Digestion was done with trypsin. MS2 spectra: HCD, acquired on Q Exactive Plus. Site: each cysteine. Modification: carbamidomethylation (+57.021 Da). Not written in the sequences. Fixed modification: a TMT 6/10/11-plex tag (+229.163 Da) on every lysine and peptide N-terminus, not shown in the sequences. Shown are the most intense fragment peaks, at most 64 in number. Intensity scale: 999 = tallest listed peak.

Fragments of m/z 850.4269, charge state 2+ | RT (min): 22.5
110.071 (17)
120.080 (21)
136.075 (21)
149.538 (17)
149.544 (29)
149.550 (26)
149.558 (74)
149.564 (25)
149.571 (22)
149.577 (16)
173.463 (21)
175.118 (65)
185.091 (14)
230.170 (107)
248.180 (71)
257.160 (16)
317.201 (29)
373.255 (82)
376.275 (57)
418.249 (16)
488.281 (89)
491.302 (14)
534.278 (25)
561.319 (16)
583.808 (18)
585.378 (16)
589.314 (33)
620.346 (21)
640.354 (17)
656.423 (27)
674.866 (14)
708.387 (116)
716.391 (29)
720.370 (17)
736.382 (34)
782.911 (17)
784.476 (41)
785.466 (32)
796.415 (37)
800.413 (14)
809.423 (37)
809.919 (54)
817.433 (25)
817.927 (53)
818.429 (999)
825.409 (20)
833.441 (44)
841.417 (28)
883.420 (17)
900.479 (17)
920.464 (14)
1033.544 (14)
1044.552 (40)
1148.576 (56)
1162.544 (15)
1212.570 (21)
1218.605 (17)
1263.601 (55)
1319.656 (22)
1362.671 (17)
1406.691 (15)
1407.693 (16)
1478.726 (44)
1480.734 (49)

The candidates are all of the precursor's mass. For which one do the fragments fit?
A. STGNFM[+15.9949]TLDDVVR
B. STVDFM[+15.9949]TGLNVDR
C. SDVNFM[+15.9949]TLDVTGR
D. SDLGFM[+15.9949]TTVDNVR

Chosen: A (STGNFM[+15.9949]TLDDVVR).

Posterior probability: 0.99
Identified fragments: 818.429 p-CH4SO++, 708.387 a5+, 230.170 intact tag, 488.281 y4+, 373.255 y3+, 175.118 y1+, 1148.576 b9-CH4SO+, 1263.601 b10-CH4SO+, 736.382 b5+, 589.314 b4+, 716.391 y6+, 317.201 b1+, 841.417 p-H2O++, 817.433 y7+, 1319.656 y12-CH4SO+, 120.080 F immonium, 1212.570 b9+, 1362.671 b11-CH4SO+, 1218.605 y11-CH4SO+, 883.420 b6+, 900.479 y8-CH4SO+, 418.249 b2+, 257.160 y2-NH3+, 561.319 a4+, 920.464 b7-CH4SO+, 1033.544 b8-CH4SO+, 800.413 y7-NH3+